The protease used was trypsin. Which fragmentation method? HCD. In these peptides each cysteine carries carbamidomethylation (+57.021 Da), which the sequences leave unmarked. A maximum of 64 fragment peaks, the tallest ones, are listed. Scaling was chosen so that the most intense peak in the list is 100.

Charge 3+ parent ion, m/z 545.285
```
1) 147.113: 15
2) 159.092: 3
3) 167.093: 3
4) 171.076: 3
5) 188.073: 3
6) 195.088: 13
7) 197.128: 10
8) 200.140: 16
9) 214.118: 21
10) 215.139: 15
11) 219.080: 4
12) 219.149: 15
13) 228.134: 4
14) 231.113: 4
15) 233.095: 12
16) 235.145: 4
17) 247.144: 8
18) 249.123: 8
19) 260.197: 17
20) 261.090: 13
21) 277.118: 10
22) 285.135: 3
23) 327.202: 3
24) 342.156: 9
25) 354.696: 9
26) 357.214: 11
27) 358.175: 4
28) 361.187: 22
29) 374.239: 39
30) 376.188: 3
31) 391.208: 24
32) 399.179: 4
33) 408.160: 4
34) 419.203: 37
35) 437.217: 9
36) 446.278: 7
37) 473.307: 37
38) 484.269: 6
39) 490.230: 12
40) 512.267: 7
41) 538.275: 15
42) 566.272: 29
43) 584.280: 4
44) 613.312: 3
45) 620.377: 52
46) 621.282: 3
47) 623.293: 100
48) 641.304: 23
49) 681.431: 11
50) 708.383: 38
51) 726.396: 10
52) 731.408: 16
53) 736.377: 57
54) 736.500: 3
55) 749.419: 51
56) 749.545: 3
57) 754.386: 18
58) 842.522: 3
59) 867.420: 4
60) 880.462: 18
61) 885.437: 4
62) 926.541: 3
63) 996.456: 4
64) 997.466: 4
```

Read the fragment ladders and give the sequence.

From precursor m/z 545.285 and charge 3+, the neutral mass comes to 1632.833 Da.

For the y series, read from the C-terminus and start from water plus a proton (19.018):
y1 147.113: +128.095 = K
y2 260.197: +113.084 = L/I
y3 374.239: +114.042 = N
y4 473.307: +99.068 = V
y5 620.377: +147.070 = F
y6 749.419: +129.042 = E
y7 880.462: +131.043 = M
Last y ion to MH+: 753.38 = a gap, left open

b ladder, starting at 1.007 for a proton, read from the N-terminus:
b(n) 437.217: +436.210 = a gap, left open
b(n) 584.280: +147.063 = F
b(n) 641.304: +57.024 = G
b(n) 754.386: +113.082 = L/I
b(n) 885.437: +131.051 = M

Partial sequence: [436.210]FGLMEFVNLK. L stands for leucine or isoleucine, which have the same mass.

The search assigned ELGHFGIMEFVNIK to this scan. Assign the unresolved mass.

436.210: ELGH, 436.207 by calculation
Its calculated mass is 1632.833 Da, and the precursor gives 1632.833.

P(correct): 99%
Interpreted peaks:
623.293,b6-H2O
736.377,b7-H2O
620.377,y5
749.419,y6
374.239,y3
473.307,y4
419.203,b4-H2O
566.272,b5-H2O
641.304,b6
361.187,int FVN
214.118,int VN
880.462,y7
754.386,b7
260.197,y2
731.408,y6-H2O
200.140,int NI-CO
147.113,y1
219.149,int FV-CO
215.139,a2
195.088,int GH
261.090,int ME
490.230,int EFVN
233.095,int ME-CO
357.214,y3-NH3
277.118,int EF
726.396,a7
342.156,int GHF
437.217,b4
247.144,int FV
249.123,int EF-CO
867.420,b8-H2O
584.280,b5
885.437,b8
228.134,int NI
408.160,int MEF
358.175,int EFV-H2O
399.179,int GHFG
997.466,b9-H2O isotope
996.456,b9-H2O
613.312,a6
327.202,int VNI
167.093,int GH-CO
376.188,int EFV
285.135,int HF